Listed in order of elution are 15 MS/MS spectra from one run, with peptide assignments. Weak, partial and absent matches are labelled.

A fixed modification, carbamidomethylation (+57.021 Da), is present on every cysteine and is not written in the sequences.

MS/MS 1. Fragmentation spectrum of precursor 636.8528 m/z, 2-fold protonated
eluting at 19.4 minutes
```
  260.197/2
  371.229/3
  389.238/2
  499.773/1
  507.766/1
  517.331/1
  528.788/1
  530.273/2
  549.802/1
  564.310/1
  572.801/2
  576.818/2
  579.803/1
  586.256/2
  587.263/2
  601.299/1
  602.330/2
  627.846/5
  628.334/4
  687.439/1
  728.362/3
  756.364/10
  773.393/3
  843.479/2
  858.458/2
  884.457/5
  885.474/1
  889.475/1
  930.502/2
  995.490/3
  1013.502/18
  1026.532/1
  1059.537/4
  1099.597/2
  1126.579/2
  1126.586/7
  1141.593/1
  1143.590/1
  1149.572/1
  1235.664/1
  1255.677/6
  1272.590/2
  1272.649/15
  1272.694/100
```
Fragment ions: 260.197 -> y_2 +LK | 389.238 -> y_3 +E | 517.331 -> y_4 +K | 687.439 -> y_6 +GL | 586.256 -> b_5 | 756.364 -> b_7 +GL | 884.457 -> b_8 +K | 1013.502 -> b_9 +E | 1126.586 -> b_10 +L | 371.229 -> y_3-18 | 995.490 -> b_9-18 | 627.846 -> parent-18^2 | 628.334 -> parent-17^2 | 1272.694 -> parent
Hits: {"N[Deamidated]ARQDGLKELK": 0.55, "NARQ[Deamidated]DGLKELK": 0.45}

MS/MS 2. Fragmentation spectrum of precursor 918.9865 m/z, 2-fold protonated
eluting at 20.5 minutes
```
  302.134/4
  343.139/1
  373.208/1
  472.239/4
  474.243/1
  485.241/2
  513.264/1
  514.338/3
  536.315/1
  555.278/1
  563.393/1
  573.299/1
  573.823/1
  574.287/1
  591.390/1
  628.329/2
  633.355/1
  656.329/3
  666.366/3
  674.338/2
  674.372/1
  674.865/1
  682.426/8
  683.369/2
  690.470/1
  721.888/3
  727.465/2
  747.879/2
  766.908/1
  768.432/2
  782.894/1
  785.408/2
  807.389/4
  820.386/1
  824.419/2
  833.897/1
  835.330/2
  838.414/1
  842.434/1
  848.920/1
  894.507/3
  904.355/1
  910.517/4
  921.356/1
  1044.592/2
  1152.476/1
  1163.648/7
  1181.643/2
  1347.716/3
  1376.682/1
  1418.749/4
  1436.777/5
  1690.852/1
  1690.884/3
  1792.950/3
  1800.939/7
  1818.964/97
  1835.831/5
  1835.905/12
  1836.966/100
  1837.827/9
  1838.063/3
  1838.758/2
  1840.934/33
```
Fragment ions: 514.338 -> y_5 | 682.426 -> y_7 +PA | 894.507 -> y_9 +T[Dehydrated]E | 1163.648 -> y_12 +PAT | 683.369 -> y_14^2 +TT | 1436.777 -> y_15 +A | 768.432 -> y_16^2 +V | 302.134 -> b_3 +TAE | 472.239 -> b_5 +VA | 573.299 -> b_6 +T | 674.338 -> b_7 +T | 842.434 -> b_9 +PA | 1690.852 -> b_18 | 573.823 -> y_12-17^2 | 1347.716 -> y_14-18 | 674.372 -> y_14-18^2 | 674.865 -> y_14-17^2 | 1418.749 -> y_15-18 | 555.278 -> b_6-18 | 656.329 -> b_7-18 | 824.419 -> b_9-18 | 1376.682 -> b_15-18 | 1836.966 -> parent
Hits: {"TAEVATTPATT[Dehydrated]EPAAPAKK": 0.50, "TAEVATTPATTE[Dehydrated]PAAPAKK": 0.20, "TAEVATTPAT[Dehydrated]TEPAAPAKK": 0.15}

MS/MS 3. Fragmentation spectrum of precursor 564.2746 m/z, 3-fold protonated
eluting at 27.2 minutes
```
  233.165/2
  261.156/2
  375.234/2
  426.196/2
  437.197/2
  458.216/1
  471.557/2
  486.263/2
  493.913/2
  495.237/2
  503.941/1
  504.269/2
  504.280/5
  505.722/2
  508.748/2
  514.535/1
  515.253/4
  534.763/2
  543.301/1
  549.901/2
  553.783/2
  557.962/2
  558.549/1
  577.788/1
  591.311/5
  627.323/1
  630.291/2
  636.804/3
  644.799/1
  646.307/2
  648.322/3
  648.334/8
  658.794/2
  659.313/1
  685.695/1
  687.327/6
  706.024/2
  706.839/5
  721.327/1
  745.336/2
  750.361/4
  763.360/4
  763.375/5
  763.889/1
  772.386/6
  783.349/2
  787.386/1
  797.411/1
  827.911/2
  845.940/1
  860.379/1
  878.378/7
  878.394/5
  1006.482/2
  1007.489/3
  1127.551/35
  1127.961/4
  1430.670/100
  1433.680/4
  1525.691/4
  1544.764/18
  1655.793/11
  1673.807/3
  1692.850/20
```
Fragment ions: 375.234 -> y_3 +ISR | 504.280 -> y_4 +E | 591.311 -> y_5 +S | 648.334 -> y_6 +G | 763.360 -> y_7 +D | 878.378 -> y_8 +D | 1006.482 -> y_9 +K | 687.327 -> y_12^2 +T[Dehydrated]HF | 1430.670 -> y_13 +G | 772.386 -> y_14^2 +I | 515.253 -> y_14^3 | 261.156 -> b_2 +FI | 658.794 -> b_12^2 | 486.263 -> y_4-18 | 860.379 -> y_8-18 | 495.237 -> y_9-17^2 | 636.804 -> y_11-18^2 | 763.375 -> y_14-18^2 | 233.165 -> a_2
Hits: {"FIGT[Dehydrated]HFKDDGSEISR": 0.45}

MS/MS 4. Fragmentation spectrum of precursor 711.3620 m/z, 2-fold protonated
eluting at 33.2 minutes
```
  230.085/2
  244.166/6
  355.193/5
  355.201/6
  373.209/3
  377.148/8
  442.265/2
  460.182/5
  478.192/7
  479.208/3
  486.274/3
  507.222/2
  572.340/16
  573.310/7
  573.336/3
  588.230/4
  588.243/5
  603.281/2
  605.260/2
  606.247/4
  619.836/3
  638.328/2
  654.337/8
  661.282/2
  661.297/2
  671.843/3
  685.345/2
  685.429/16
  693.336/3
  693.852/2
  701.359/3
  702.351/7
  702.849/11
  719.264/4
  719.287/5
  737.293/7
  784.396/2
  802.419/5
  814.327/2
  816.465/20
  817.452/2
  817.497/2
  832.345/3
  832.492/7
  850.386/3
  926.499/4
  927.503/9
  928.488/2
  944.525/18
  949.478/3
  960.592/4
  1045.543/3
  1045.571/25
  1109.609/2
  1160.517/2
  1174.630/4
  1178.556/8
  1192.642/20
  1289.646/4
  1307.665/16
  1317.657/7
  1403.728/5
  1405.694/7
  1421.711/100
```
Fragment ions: 244.166 -> y_2 +PK | 373.209 -> y_3 +E | 572.340 -> y_5 +AK | 685.429 -> y_6 +I | 816.465 -> y_7 +M | 944.525 -> y_8 +Q | 1045.571 -> y_9 +T | 1192.642 -> y_10 +F | 1307.665 -> y_11 +N[Deamidated] | 654.337 -> y_11^2 | 377.148 -> b_3 +NN[Deamidated]F | 478.192 -> b_4 +T | 606.247 -> b_5 +Q | 737.293 -> b_6 +M | 850.386 -> b_7 +I | 1178.556 -> b_10 +AKE | 355.201 -> y_3-18 | 927.503 -> y_8-17 | 1174.630 -> y_10-18 | 1289.646 -> y_11-18 | 460.182 -> b_4-18 | 588.243 -> b_5-18 | 719.287 -> b_6-18 | 702.351 -> parent-18^2 | 702.849 -> parent-17^2 | 1421.711 -> parent | 442.265 -> IAKE internal
Hits: {"NN[Deamidated]FTQMIAKEPK": 0.80, "N[Deamidated]NFTQMIAKEPK": 0.15}

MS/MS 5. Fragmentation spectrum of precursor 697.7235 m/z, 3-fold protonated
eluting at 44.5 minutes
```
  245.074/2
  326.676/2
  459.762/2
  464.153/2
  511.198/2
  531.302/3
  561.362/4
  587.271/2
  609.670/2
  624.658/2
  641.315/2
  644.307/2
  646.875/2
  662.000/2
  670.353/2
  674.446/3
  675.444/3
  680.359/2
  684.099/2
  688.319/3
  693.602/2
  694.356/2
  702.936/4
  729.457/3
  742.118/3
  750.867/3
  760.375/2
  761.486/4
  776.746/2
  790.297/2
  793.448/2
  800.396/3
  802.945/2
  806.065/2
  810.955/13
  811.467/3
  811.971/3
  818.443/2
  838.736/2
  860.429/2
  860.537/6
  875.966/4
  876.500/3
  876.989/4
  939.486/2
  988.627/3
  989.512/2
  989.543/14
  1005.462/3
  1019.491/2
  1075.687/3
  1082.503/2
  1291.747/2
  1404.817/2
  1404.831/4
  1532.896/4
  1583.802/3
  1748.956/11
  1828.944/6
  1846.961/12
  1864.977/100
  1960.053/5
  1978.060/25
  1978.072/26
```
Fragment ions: 561.362 -> y_5 | 674.446 -> y_6 +I | 761.486 -> y_7 +S | 860.537 -> y_8 +V | 988.627 -> y_9 +K | 1075.687 -> y_10 +S | 1291.747 -> y_12 +DT | 1404.831 -> y_13 +L | 810.955 -> y_15^2 +SQ[Deamidated] | 1864.977 -> y_17 +DE | 1978.060 -> y_18 +I | 989.543 -> y_18^2 | 800.396 -> b_7 | 1846.961 -> y_17-18 | 1960.053 -> y_18-18 | 1828.944 -> b_17-17
Hits: {"IIDESQ[Deamidated]LDTSKVSILTTVK": 0.90}
Modifications: deamidation on Q6 | Residues whose order the peaks leave open: D3-E4, S5-Q6, D8-T9, L15-K19

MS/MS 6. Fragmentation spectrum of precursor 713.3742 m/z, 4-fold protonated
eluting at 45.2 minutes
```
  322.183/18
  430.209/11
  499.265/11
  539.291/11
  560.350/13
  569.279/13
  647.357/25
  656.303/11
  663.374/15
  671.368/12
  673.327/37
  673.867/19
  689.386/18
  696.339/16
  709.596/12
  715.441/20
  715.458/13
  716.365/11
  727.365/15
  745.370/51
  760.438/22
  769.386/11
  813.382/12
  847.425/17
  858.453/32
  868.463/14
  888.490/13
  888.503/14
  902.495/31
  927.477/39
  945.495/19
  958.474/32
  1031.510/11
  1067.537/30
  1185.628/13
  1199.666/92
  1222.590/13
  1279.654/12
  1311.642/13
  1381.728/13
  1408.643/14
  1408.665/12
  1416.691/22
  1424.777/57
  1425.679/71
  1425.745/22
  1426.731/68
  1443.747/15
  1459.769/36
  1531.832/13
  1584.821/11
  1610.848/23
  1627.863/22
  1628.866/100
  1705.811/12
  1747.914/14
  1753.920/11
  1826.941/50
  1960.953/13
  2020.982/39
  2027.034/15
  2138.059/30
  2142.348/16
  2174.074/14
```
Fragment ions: 560.350 -> y_5 | 689.386 -> y_6 +E | 902.495 -> y_8 +NV | 1199.666 -> y_11 +PTV | 673.867 -> y_12^2 +F | 1531.832 -> y_14 +AN | 1628.866 -> y_15 +P | 745.370 -> b_7 | 858.453 -> b_8 +L | 945.495 -> b_9 +S | 1222.590 -> b_11 +YN | 671.368 -> y_6-18 | 1443.747 -> y_13-17 | 1610.848 -> y_15-18 | 727.365 -> b_7-18 | 927.477 -> b_9-18 | 430.209 -> PANF internal
Hits: {"KSQ[Deamidated]TIDALSYNPANFPTVNVEKIDGK": 0.80}

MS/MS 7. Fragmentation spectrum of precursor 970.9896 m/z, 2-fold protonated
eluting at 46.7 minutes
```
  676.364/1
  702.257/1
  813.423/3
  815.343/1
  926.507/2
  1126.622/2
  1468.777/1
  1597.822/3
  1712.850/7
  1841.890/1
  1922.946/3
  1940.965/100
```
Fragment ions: 1468.777 -> y_12 | 1597.822 -> y_13 +E | 1712.850 -> y_14 +D | 926.507 -> y_7-17 | 1126.622 -> y_9-17 | 1940.965 -> parent
Hits: {"IDDED[Dehydrated]DISLQRLDRQK": 0.15, "IDDEDD[Dehydrated]ISLQRLDRQK": 0.15, "IDDEDDIS[Dehydrated]LQRLDRQK": 0.05}

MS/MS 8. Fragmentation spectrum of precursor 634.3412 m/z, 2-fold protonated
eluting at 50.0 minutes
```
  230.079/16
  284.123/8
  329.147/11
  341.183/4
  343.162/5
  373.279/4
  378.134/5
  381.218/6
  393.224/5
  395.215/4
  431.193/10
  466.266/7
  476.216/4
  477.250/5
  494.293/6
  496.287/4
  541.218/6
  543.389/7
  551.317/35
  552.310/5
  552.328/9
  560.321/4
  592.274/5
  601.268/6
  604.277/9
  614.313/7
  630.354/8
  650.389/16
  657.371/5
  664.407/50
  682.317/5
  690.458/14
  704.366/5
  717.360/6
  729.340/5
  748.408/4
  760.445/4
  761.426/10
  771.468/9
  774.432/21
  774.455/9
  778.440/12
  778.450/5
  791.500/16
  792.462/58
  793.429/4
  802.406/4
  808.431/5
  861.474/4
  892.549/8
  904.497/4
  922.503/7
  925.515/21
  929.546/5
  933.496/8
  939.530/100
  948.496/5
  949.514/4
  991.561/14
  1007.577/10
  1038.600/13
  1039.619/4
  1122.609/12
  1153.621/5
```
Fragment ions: 381.218 -> y_3 +AYK | 494.293 -> y_4 +L | 551.317 -> y_5 +G | 664.407 -> y_6 +I | 792.462 -> y_7 +Q | 939.530 -> y_8 +F | 1038.600 -> y_9 +V | 230.079 -> b_2 +N[Deamidated]N | 329.147 -> b_3 +V | 476.216 -> b_4 +F | 604.277 -> b_5 +Q | 717.360 -> b_6 +I | 922.503 -> y_8-17
Hits: {"N[Deamidated]NVFQIGLAYK": 0.50, "NN[Deamidated]VFQIGLAYK": 0.45}

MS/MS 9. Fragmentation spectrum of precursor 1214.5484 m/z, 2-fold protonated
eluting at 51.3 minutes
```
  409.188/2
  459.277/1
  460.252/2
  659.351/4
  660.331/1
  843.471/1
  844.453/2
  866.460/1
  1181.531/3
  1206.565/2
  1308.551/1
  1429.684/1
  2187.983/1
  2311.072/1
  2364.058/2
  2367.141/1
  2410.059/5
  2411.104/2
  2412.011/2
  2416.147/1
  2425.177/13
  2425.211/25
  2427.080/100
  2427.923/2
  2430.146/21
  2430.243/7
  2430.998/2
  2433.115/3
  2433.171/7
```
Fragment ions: 460.252 -> y_4 | 660.331 -> y_6 +EA | 844.453 -> y_8 +AI | 409.188 -> b_4
Hits: {"GFGFIEM[Oxidation]NDDEGQQAIEALN[Deamidated]GR": 0.40}

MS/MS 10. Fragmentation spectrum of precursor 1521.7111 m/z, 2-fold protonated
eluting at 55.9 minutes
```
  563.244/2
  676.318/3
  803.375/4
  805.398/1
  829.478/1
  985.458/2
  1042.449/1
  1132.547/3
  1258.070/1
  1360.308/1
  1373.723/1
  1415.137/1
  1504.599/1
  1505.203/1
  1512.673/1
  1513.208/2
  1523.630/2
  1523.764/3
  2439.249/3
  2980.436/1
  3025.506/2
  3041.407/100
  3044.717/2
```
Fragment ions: 676.318 -> y_6 | 1132.547 -> y_12 | 985.458 -> b_8 | 1512.673 -> parent-18^2 | 1513.208 -> parent-17^2
Hits: {"DLLSTYEYDGDNSPVIQGSALGALN[Deamidated]GDEK": 0.55}

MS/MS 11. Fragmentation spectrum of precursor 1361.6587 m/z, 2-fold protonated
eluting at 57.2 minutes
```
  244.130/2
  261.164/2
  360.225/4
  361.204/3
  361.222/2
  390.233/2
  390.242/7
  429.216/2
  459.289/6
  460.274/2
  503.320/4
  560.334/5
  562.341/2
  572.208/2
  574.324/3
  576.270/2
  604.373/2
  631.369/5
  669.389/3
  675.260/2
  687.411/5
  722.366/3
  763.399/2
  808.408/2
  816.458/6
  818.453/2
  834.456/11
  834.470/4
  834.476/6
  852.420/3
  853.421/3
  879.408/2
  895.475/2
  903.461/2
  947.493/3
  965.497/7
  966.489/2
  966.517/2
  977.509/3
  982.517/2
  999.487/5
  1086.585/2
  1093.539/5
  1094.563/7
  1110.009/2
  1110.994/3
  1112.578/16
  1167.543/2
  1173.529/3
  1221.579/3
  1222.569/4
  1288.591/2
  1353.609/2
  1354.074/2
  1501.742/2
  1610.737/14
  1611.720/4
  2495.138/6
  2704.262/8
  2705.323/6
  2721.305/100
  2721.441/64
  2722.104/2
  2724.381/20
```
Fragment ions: 360.225 -> y_3 +VNK | 459.289 -> y_4 +V | 560.334 -> y_5 +T | 631.369 -> y_6 +A | 977.509 -> y_9 +TNM | 1221.579 -> y_11 +ED | 1610.737 -> y_14 +PYQ[Deamidated] | 879.408 -> y_15^2 +F | 390.242 -> b_3 +ILY | 503.320 -> b_4 +I | 604.373 -> b_5 +T | 834.456 -> b_7 +TE | 965.497 -> b_8 +M | 1112.578 -> b_9 +F | 1501.742 -> b_12 +PYQ[Deamidated] | 244.130 -> y_2-17 | 687.411 -> b_6-18 | 816.458 -> b_7-18 | 947.493 -> b_8-18 | 1094.563 -> b_9-18
Hits: {"ILYITTEMFPYQ[Deamidated]EDTNMATVVNK": 0.85}
Modifications: deamidation on Q12 | Residues whose order the peaks leave open: I1-Y3, T6-E7, P10-Q12, E13-D14, T15-M17, V21-K23

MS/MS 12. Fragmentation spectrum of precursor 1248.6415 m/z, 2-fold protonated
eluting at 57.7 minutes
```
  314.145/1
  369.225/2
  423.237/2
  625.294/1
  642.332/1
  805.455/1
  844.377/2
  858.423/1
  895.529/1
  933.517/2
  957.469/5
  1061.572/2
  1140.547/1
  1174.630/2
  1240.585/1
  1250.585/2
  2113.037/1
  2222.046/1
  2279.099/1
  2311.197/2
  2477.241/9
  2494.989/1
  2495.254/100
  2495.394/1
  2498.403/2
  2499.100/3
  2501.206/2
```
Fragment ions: 805.455 -> y_7 | 933.517 -> y_8 +Q | 1061.572 -> y_9 +Q | 2311.197 -> y_20 | 314.145 -> b_3 +ANQ | 844.377 -> b_8 | 957.469 -> b_9 +I | 625.294 -> b_6-18
Hits: {"ANQVTQ[Deamidated]SNITTYLQQFQNLGVK": 0.45, "ANQVTQSN[Deamidated]ITTYLQQFQNLGVK": 0.40}

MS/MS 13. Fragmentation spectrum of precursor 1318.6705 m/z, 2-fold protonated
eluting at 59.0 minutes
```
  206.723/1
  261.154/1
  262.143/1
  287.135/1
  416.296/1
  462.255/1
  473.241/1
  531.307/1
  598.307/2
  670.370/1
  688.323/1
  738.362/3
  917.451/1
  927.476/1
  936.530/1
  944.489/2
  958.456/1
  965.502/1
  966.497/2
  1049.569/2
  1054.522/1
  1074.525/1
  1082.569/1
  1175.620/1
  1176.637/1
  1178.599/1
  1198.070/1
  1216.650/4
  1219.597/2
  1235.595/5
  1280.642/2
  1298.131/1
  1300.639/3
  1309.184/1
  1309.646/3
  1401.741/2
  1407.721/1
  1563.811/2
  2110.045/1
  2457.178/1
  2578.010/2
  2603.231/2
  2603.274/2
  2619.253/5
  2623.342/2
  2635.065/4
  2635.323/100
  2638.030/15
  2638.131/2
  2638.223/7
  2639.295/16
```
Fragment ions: 262.143 -> y_2 +DK | 462.255 -> y_4 +LS | 738.362 -> y_6 +EF | 966.497 -> y_8 +N[Deamidated]I | 1176.637 -> y_10 +PI | 1401.741 -> y_12 +PQ | 1082.569 -> y_18^2 | 473.241 -> b_4 | 944.489 -> b_8 | 1235.595 -> b_10 +QY | 927.476 -> b_8-17 | 1054.522 -> b_9-18 | 1309.646 -> parent-18^2
Hits: {"EMVILTQEQYPQPIN[Deamidated]IEFLSDK": 0.60, "EMVILTQEQYPQ[Deamidated]PINIEFLSDK": 0.15, "EMVILTQEQYPQPINIEFLSDK via the M+1 peak": 0.05}

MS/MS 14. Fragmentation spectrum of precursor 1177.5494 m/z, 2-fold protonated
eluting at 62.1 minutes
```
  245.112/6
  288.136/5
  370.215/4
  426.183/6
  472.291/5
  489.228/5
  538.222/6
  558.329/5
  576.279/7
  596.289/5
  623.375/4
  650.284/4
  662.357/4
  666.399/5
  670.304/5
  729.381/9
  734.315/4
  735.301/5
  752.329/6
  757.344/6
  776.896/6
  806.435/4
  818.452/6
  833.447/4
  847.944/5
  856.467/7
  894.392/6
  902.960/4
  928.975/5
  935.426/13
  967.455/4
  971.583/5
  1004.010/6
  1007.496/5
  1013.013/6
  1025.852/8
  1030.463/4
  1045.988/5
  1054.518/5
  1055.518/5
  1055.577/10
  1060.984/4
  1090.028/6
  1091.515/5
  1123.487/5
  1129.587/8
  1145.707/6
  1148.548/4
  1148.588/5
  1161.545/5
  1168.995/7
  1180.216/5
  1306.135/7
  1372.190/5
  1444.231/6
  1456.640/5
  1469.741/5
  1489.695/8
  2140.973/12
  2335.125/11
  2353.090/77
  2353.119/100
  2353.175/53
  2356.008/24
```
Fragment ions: 670.304 -> y_6 | 757.344 -> y_7 +S | 1161.545 -> y_10 +YLQ | 1489.695 -> y_14 | 2140.973 -> y_19 | 752.329 -> b_6 | 1007.496 -> b_9 +IAA | 734.315 -> b_6-18 | 735.301 -> b_6-17
Hits: {"NVFEDFIAAGEYLQSN[Deamidated]GYTSK": 0.45}

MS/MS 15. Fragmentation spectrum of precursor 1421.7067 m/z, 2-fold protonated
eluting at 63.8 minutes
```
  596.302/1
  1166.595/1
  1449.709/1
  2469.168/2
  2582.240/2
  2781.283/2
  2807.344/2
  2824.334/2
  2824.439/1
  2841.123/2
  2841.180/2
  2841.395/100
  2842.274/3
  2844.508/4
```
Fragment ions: 596.302 -> y_5 | 1166.595 -> y_10 | 1449.709 -> b_14 | 2841.395 -> parent
Hits: {"LFLGSSTGNMLVDNPETLENIFSNTK via the M+1 peak": 0.30, "LFLGSSTGNMLVDNPETLEN[Deamidated]IFSNTK": 0.10, "LFLGSSTGN[Deamidated]MLVDNPETLENIFSNTK": 0.05}

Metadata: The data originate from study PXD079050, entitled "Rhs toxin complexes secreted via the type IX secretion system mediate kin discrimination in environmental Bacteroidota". Species of origin: Chryseobacterium nematophagum. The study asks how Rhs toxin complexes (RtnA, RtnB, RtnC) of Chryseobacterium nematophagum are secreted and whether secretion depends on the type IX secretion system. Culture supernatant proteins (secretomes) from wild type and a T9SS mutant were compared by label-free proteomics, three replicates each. The proteins were cleaved with trypsin. The mass spectrometer used for acquisition was timsTOF HT.